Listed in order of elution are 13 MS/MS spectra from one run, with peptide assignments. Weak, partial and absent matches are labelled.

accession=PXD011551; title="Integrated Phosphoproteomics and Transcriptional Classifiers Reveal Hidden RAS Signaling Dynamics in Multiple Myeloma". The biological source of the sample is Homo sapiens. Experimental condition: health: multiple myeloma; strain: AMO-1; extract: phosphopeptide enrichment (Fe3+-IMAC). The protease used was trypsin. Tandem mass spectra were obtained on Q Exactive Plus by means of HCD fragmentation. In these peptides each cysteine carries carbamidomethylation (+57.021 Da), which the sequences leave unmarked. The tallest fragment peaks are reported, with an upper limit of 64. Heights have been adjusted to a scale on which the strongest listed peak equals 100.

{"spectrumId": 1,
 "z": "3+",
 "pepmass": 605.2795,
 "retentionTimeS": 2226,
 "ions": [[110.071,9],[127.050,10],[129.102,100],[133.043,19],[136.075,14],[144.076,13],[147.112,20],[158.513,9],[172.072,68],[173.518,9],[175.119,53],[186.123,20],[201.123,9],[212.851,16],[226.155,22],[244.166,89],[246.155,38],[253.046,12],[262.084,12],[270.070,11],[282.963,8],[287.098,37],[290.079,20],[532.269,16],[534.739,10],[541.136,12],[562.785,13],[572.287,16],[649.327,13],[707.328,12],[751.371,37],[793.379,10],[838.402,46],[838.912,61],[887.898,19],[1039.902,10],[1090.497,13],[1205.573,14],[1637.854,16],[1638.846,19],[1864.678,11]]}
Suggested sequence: NGDICETSGKPKTT(ph)PK picked at isotope +1, more likely than not, 70% / NGDICETSGKPKT(ph)TPK picked at isotope +1, less likely, 15%
Localization is not certain.
Fragment ions (best match): 147.11: y1; 244.17: y2; 751.37: y6; 562.79: y10(2+); 707.33: y12(2+); 172.07: b2; 287.10: b3; 129.10: y1-H2O; 226.16: y2-H2O; 270.07: b3-NH3; 144.08: a2; 572.29: precursor-H3PO4(3+); 133.04: Imm-C(cam)

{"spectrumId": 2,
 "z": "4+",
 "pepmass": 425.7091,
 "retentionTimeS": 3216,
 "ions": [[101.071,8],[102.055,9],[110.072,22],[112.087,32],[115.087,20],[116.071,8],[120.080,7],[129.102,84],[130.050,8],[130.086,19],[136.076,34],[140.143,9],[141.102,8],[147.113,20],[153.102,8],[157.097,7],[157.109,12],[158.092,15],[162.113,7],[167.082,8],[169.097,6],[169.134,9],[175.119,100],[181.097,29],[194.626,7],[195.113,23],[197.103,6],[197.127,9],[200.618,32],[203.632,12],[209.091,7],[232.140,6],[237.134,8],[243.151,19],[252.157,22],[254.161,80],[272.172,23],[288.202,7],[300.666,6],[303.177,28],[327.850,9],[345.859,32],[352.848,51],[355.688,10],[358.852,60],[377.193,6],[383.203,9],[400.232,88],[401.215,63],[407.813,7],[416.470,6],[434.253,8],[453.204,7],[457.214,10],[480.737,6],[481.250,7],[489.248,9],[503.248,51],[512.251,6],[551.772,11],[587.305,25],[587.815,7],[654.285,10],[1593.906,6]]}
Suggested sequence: RDAGGPRPES(ph)PVPAGR picked at isotope +1, almost certain, 99%
Share of listed intensity explained: 32%
Order not fixed by the main ion series: R1-G5, P6-R7, P8-V12
Fragment ions: 175.12: y1; 232.14: y2; 303.18: y3; 400.23: y4; 200.62: y4(2+); 457.21: b5; 355.69: b7(2+); 157.11: y1-H2O; 158.09: y1-NH3; 383.20: y4-NH3; 503.25: b10-H3PO4(2+); 551.77: b11-H3PO4(2+); 102.06: Imm-E; 112.09: Imm-R-NH3

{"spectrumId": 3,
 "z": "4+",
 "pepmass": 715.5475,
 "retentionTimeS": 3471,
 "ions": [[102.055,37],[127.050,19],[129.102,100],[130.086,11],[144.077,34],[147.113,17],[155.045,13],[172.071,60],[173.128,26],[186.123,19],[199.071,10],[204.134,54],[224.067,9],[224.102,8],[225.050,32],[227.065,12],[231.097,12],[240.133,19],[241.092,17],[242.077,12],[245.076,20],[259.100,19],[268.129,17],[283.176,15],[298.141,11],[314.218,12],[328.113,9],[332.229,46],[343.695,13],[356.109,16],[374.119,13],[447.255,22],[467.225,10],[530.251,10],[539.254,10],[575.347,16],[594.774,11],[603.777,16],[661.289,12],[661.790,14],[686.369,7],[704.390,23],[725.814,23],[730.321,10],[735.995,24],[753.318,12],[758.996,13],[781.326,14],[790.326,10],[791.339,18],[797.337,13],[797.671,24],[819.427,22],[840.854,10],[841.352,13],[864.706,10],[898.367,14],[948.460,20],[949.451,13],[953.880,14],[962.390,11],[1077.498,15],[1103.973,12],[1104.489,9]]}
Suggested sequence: unidentified

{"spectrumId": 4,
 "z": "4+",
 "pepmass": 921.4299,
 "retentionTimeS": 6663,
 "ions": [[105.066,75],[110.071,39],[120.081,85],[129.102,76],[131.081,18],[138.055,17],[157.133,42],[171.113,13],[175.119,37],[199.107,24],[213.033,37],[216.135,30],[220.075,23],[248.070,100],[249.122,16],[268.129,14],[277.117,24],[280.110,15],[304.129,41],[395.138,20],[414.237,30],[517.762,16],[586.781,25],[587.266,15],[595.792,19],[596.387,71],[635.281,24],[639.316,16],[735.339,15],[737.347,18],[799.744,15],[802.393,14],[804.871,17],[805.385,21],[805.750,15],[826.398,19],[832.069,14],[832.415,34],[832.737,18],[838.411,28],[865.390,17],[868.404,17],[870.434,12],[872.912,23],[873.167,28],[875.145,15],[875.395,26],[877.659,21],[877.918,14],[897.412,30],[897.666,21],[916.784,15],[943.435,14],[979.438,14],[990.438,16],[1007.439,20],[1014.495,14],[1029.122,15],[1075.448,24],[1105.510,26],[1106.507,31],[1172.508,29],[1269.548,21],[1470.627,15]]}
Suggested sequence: ALPTSKPEGSLHSS(ph)PVGPSSSKGSGPPPTEEEEGER picked at isotope +1, less likely, 30% / ALPTS(ph)KPEGSLHSSPVGPSSSKGSGPPPTEEEEGER picked at isotope +1, less likely, 10% / ALPTSKPEGS(ph)LHSSPVGPSSSKGSGPPPTEEEEGER picked at isotope +1, less likely, 10% / ALPTSKPEGSLHS(ph)SPVGPSSSKGSGPPPTEEEEGER picked at isotope +1, less likely, 5%
Localization is not certain.
Fragment ions (best match): 175.12: y1; 1075.45: y9; 1172.51: y10; 1269.55: y11; 635.28: y11(2+); 1470.63: y14; 1007.44: y20(2+); 1105.51: y22(2+); 737.35: y22(3+); 875.15: y34(4+); 826.40: b16-NH3(2+); 157.13: a2; 110.07: Imm-H; 875.40: y34(4+) 13C

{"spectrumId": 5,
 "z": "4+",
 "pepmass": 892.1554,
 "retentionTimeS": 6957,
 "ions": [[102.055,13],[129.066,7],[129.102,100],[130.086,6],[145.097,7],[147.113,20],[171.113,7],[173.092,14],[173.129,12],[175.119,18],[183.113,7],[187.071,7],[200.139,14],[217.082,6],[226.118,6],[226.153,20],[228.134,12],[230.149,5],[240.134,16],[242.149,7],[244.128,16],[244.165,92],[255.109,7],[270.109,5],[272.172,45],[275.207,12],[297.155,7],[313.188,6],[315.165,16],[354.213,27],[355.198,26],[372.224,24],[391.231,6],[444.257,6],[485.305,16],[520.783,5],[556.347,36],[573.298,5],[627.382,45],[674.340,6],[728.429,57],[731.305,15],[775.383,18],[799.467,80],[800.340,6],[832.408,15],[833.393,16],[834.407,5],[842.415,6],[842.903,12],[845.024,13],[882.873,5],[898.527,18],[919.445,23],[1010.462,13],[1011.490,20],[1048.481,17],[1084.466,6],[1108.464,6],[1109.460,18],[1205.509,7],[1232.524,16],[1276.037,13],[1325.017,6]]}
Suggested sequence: SSLRETTGSES(ph)DGGDSSSTKSEGANGTVATAAIQPK picked at isotope +2, about even, 55% / SSLRETTGSES(ph)DGGDSSSTKSEGAN(deam)GTVATAAIQPK picked at isotope +1, less likely, 20% / SSLRETTGSESDGGDS(ph)SSTKSEGANGTVATAAIQPK picked at isotope +2, less likely, 5% / SSLRETTGSESDGGDSS(ph)STKSEGANGTVATAAIQPK picked at isotope +2, less likely, 5%
Fragment ions (best match): 147.11: y1; 244.17: y2; 372.22: y3; 485.31: y4; 556.35: y5; 627.38: y6; 728.43: y7; 799.47: y8; 898.53: y9; 444.26: b4; 573.30: b5; 674.34: b6; 775.38: b7; 832.41: b8; 919.45: b9; 1048.48: b10; 129.10: y1-H2O; 130.09: y1-NH3; 226.15: y2-H2O; 354.21: y3-H2O; 355.20: y3-NH3; 391.23: y8-H2O(2+); 1232.52: b12-H3PO4; 731.31: b15-H3PO4(2+); 1084.47: b22-H3PO4(2+); 1205.51: b25-H3PO4(2+); 1325.02: b27-NH3(2+); 129.07: GA internal; 145.10: AT-CO internal; 171.11: VA internal; 173.09: AT internal; 187.07: EG internal; 217.08: SE internal; 226.12: QP internal; 230.15: TK internal; 242.15: IQ internal; 244.13: ATA internal; 313.19: AIQ internal; 315.17: ATAA internal; 102.06: Imm-E

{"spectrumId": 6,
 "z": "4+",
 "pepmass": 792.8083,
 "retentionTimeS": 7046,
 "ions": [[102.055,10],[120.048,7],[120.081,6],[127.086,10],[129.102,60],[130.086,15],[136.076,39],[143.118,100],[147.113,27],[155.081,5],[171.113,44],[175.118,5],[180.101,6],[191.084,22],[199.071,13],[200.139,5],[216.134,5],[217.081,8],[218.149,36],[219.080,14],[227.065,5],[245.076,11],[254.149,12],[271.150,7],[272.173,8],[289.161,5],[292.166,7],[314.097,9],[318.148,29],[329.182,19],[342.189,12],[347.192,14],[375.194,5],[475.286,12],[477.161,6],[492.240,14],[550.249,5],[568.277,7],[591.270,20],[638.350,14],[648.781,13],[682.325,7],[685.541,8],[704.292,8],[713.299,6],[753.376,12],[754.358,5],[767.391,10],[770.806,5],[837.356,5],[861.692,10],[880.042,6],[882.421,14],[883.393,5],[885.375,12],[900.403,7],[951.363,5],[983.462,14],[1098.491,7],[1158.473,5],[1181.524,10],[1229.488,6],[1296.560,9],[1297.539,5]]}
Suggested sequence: GLM(ox)AGGRPEGQYS(ph)EDEDT(ph)DTDEYKEAK picked at isotope +1, more likely than not, 75% / GLM(ox)AGGRPEGQY(ph)SEDEDT(ph)DTDEYKEAK picked at isotope +1, less likely, 20%
Localization is not certain.
Fragment ions (best match): 147.11: y1; 218.15: y2; 347.19: y3; 475.29: y4; 638.35: y5; 767.39: y6; 882.42: y7; 983.46: y8; 492.24: y8(2+); 1098.49: y9; 171.11: b2; 318.15: b3; 129.10: y1-H2O; 130.09: y1-NH3; 200.14: y2-H2O; 329.18: y3-H2O; 375.19: y6-H2O(2+); 1181.52: y10-H3PO4; 591.27: y10-H3PO4(2+); 1296.56: y11-H3PO4; 648.78: y11-H3PO4(2+); 713.30: y12-H3PO4(2+); 254.15: b3-CH4SO; 143.12: a2; 191.08: M(ox)A-CO internal; 199.07: DT-H2O internal; 217.08: DT internal; 219.08: M(ox)A internal; 227.07: ED-H2O internal; 245.08: ED internal; 271.15: GGR internal; 292.17: YK internal; 342.19: AGGR internal; 550.25: EYKE internal; 102.06: Imm-E; 136.08: Imm-Y

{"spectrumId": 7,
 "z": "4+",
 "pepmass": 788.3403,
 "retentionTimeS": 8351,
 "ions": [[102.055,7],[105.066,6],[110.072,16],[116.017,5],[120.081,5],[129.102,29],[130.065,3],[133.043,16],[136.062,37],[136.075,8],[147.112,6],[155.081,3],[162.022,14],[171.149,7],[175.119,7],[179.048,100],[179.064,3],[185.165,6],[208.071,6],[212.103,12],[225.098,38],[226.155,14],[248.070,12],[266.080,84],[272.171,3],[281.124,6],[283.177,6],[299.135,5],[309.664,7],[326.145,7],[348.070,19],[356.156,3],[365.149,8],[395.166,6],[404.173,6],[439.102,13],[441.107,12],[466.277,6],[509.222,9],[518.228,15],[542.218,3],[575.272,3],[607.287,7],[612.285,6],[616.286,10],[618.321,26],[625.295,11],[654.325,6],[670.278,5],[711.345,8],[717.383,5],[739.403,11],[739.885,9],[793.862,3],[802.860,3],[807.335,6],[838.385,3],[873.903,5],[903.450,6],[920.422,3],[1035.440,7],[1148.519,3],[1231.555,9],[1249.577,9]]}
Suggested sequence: SHTSEGAHLDITPNSGAAGNS(ph)AGPKSMEVSC picked at isotope +1, more likely than not, 70% / SHTSEGAHLDITPNSGAAGNSAGPKS(ph)MEVSC picked at isotope +1, less likely, 25%
Localization is not certain.
Fragment ions (best match): 179.05: y1; 266.08: y2; 365.15: y3; 225.10: b2; 326.15: b3; 542.22: b5; 670.28: b7; 807.34: b8; 404.17: b8(2+); 920.42: b9; 1035.44: b10; 518.23: b10(2+); 1249.58: b12; 625.30: b12(2+); 802.86: b16(2+); 838.39: b17(2+); 873.90: b18(2+); 248.07: y2-H2O; 395.17: b4-H2O; 509.22: b10-H2O(2+); 616.29: b12-H2O(2+); 793.86: b16-H2O(2+); 155.08: GP internal; 212.10: PN internal; 226.16: PK internal; 281.12: PNS-H2O internal; 283.18: GPK internal; 299.14: PNS internal; 356.16: PNSG internal; 102.06: Imm-E; 110.07: Imm-H; 133.04: Imm-C(cam)

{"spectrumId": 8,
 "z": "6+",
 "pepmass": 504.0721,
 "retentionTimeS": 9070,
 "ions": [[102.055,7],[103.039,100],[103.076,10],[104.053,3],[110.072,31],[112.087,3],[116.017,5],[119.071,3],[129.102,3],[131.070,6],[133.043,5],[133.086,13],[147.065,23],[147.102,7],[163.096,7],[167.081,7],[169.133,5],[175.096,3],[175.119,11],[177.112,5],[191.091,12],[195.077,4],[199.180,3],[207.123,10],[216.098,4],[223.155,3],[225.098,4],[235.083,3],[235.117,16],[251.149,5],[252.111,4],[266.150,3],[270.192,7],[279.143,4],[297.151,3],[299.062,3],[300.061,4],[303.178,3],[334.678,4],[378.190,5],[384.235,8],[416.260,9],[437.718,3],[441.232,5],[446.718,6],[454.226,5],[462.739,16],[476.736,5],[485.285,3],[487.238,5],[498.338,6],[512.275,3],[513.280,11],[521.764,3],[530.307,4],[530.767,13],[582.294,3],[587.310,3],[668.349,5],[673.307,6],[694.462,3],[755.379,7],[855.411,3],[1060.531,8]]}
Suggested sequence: RLNECIS(ph)PVANEMNHLPAHSHDLQR picked at isotope +1, highly likely, 95%
Share of listed intensity explained: 35%
Order not fixed by the main ion series: R1-L2, I6-H15, P17-A18
Fragment ions: 175.12: y1; 303.18: y2; 416.26: y3; 266.15: y4(2+); 668.35: y5; 334.68: y5(2+); 755.38: y6; 378.19: y6(2+); 446.72: y7(2+); 1060.53: y9; 530.77: y9(2+); 587.31: y10(2+); 270.19: b2; 384.24: b3; 513.28: b4; 673.31: b5; 437.72: y7-H2O(2+); 521.76: y9-H2O(2+); 855.41: b7-H3PO4; 476.74: b8-H3PO4(2+); 485.29: a4; 102.06: Imm-E; 104.05: Imm-M; 110.07: Imm-H; 112.09: Imm-R-NH3; 133.04: Imm-C(cam)

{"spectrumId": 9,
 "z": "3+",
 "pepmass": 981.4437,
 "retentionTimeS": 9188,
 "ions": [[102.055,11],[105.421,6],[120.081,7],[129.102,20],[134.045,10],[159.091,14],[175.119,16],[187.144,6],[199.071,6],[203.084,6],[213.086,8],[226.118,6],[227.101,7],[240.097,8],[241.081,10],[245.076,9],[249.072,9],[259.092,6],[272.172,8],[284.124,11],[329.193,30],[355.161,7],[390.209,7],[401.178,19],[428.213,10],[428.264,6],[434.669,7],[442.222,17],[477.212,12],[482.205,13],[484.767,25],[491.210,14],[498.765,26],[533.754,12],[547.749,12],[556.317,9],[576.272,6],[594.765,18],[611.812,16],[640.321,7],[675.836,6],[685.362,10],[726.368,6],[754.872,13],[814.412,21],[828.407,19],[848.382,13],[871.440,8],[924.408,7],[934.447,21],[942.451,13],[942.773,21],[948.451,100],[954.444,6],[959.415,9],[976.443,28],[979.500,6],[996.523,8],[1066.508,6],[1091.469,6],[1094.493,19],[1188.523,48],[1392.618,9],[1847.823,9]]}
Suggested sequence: REDS(ph)RGSLIPEGATGFPDQGNTGENTR picked at isotope +1, about even, 60% / REDSRGS(ph)LIPEGATGFPDQGNTGENTR picked at isotope +1, about even, 40%
Localization is not certain.
Fragment ions (best match): 175.12: y1; 390.21: y3; 576.27: y5; 848.38: y8; 976.44: y9; 1091.47: y10; 1188.52: y11; 594.77: y11(2+); 1392.62: y13; 1847.82: y18; 924.41: y18(2+); 401.18: b3; 434.67: b7(2+); 491.21: b8(2+); 1094.49: b9; 547.75: b9(2+); 959.42: y9-NH3; 442.22: b8-H3PO4(2+); 482.21: b8-H2O(2+); 996.52: b9-H3PO4; 498.77: b9-H3PO4(2+); 611.81: b11-H3PO4(2+); 640.32: b12-H3PO4(2+); 675.84: b13-H3PO4(2+); 726.37: b14-H3PO4(2+); 754.87: b15-H3PO4(2+); 828.41: b16-H3PO4(2+); 934.45: b18-H3PO4(2+); 1066.51: a9; 948.45: precursor-H3PO4(3+); 213.09: PD internal; 227.10: PE internal; 245.08: ED internal; 284.12: PEG internal; 355.16: PEGA internal; 102.06: Imm-E; 120.08: Imm-F

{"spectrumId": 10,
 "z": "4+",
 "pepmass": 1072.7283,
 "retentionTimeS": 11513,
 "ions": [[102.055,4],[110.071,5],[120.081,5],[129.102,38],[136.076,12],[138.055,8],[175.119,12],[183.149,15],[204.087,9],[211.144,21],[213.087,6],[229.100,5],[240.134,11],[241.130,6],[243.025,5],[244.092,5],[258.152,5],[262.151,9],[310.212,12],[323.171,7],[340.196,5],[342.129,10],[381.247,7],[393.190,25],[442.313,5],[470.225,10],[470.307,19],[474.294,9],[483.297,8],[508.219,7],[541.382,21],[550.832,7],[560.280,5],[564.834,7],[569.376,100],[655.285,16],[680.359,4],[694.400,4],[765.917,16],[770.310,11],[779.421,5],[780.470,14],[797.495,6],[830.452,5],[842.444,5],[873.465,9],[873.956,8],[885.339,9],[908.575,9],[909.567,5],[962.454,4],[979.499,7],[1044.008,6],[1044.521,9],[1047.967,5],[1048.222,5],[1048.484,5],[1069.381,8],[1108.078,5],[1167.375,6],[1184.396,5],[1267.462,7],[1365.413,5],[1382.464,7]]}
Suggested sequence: TRLVVPNKGYSSLDQSPDEKPLVALDT(ph)DS(ph)DDDFDMSR picked at isotope +2, highly likely, 95%
Share of listed intensity explained: 72%
Order not fixed by the main ion series: T1-R2, L3-V4, P6-N7, S11-D14, Q15-S16, P17-D18, E19-K20, P21-D28, S29-D30
Fragment ions: 175.12: y1; 262.15: y2; 393.19: y3; 508.22: y4; 655.29: y5; 770.31: y6; 885.34: y7; 1167.38: y9; 258.15: b2; 470.31: b4; 569.38: b5; 780.47: b7; 908.58: b8; 483.30: b9(2+); 564.83: b10(2+); 765.92: b14(2+); 873.47: b16(2+); 979.50: b18(2+); 1108.08: b20(2+); 1069.38: y9-H3PO4; 1365.41: y11-H3PO4; 241.13: b2-NH3; 474.29: b9-H2O(2+); 442.31: a4; 541.38: a5; 183.15: PL-CO internal; 211.14: PL internal; 213.09: PD internal; 244.09: DQ internal; 310.21: PLV internal; 340.20: PNK internal; 342.13: PDE internal; 381.25: PLVA internal; 470.23: PDEK internal; 560.28: PNKGY internal; 680.36: PDEKPL internal; 102.06: Imm-E; 120.08: Imm-F; 136.08: Imm-Y

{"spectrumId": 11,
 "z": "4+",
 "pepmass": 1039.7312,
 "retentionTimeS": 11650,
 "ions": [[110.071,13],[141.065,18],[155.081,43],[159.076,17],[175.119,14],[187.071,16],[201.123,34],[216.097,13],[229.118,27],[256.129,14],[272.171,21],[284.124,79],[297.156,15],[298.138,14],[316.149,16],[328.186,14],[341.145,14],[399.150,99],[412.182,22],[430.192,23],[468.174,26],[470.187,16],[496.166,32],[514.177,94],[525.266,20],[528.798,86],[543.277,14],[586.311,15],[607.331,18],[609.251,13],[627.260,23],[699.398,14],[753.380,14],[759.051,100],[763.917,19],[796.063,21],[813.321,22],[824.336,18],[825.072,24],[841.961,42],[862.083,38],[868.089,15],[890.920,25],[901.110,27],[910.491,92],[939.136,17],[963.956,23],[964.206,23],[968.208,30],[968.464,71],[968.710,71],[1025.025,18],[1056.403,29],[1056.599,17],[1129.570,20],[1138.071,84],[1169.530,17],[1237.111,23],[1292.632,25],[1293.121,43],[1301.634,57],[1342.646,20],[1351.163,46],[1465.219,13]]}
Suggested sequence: ADPGEDDLGGTVDIVES(ph)EPENDHGVELLDQNSSIRVPR picked at isotope +2, almost certain, 99%
Share of listed intensity explained: 63%
Order not fixed by the main ion series: A1-D2, D6-L8, G9-E18, P19-E20, N21-D22, G24-V25, Q30-V36
Fragment ions: 175.12: y1; 272.17: y2; 528.80: y9(2+); 586.31: y10(2+); 699.40: y12(2+); 763.92: y13(2+); 841.96: y15(2+); 910.49: y16(2+); 607.33: y16(3+); 1025.03: y18(2+); 1138.07: y20(2+); 759.05: y20(3+); 187.07: b2; 284.12: b3; 341.15: b4; 470.19: b5; 813.32: b8; 1129.57: y20-NH3(2+); 1237.11: y22-H3PO4(2+); 1301.63: y23-H3PO4(2+); 1351.16: y24-H3PO4(2+); 1465.22: y26-H3PO4(2+); 159.08: a2; 256.13: a3; 155.08: PG internal; 201.12: TV internal; 216.10: GGT internal; 229.12: DL internal; 298.14: TVD-H2O internal; 316.15: TVD internal; 328.19: VDI internal; 399.15: DPGE internal; 514.18: PGEDD internal; 627.26: PGEDDL internal; 110.07: Imm-H

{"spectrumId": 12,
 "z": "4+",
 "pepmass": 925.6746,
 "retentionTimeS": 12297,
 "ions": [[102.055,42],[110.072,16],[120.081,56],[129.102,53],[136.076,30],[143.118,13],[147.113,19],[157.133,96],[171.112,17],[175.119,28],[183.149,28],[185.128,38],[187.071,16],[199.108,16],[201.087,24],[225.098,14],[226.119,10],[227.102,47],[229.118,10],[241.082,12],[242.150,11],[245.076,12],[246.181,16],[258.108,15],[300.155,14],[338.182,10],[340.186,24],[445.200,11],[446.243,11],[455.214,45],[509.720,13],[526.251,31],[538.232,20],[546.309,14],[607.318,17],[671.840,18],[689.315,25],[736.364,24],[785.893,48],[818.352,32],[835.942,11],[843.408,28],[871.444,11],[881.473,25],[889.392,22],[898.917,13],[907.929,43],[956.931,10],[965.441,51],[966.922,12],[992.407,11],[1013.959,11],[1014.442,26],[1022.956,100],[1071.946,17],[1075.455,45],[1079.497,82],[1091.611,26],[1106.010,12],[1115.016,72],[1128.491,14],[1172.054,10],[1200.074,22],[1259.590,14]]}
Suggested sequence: AIPELDAYEAEGLALDDEDVEELT(ph)ASQREAAER picked at isotope +1, about even, 55% / AIPELDAYEAEGLALDDEDVEELTAS(ph)QREAAER picked at isotope +1, less likely, 35%
Localization is not certain.
Fragment ions (best match): 175.12: y1; 446.24: y4; 956.93: y16(2+); 1014.44: y17(2+); 1071.95: y18(2+); 1128.49: y19(2+); 185.13: b2; 1259.59: b12; 607.32: y11-H3PO4(2+); 671.84: y12-H3PO4(2+); 736.36: y13-H3PO4(2+); 785.89: y14-H3PO4(2+); 843.41: y15-H3PO4(2+); 907.93: y16-H3PO4(2+); 965.44: y17-H3PO4(2+); 1022.96: y18-H3PO4(2+); 1079.50: y19-H3PO4(2+); 1115.02: y20-H3PO4(2+); 1200.07: y22-H3PO4(2+); 157.13: a2; 143.12: GL-CO internal; 171.11: GL internal; 187.07: DA internal; 199.11: PE-CO internal; 201.09: EA internal; 227.10: PE internal; 229.12: LD internal; 242.15: GLA internal; 258.11: AEG internal; 340.19: IPE internal; 455.21: PELD internal; 526.25: PELDA internal; 689.32: PELDAY internal; 102.06: Imm-E; 136.08: Imm-Y

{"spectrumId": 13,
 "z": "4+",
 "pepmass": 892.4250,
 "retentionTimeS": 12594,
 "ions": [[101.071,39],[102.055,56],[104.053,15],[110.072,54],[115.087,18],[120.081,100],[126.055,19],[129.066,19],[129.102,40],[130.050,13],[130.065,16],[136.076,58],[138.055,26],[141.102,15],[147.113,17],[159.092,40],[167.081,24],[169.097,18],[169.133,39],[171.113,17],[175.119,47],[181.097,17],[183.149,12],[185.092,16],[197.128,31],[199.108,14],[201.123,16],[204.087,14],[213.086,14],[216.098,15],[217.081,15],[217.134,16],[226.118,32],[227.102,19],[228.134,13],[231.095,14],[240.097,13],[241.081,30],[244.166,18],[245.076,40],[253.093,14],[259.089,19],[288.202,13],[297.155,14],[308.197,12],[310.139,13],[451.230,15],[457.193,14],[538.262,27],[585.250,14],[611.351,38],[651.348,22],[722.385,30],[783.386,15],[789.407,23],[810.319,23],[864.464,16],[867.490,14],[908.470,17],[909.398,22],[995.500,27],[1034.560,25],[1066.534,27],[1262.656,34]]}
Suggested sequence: GSSLS(ph)IHSLPSGPSSPFPTEEQPVASWALSFER picked at isotope +2, less likely, 25% / GSSLSIHS(ph)LPSGPSSPFPTEEQPVASWALSFER picked at isotope +2, less likely, 20% / GSS(ph)LSIHSLPSGPSSPFPTEEQPVASWALSFER picked at isotope +2, less likely, 20% / GS(ph)SLSIHSLPSGPSSPFPTEEQPVASWALSFER picked at isotope +2, less likely, 15%
Localization is not certain.
Fragment ions (best match): 175.12: y1; 451.23: y3; 226.12: y3(2+); 538.26: y4; 651.35: y5; 722.39: y6; 908.47: y7; 995.50: y8; 1066.53: y9; 1262.66: y11; 864.46: b9-H3PO4; 457.19: PTEE internal; 585.25: PTEEQ internal; 101.07: Imm-Q; 102.06: Imm-E; 110.07: Imm-H; 120.08: Imm-F; 159.09: Imm-W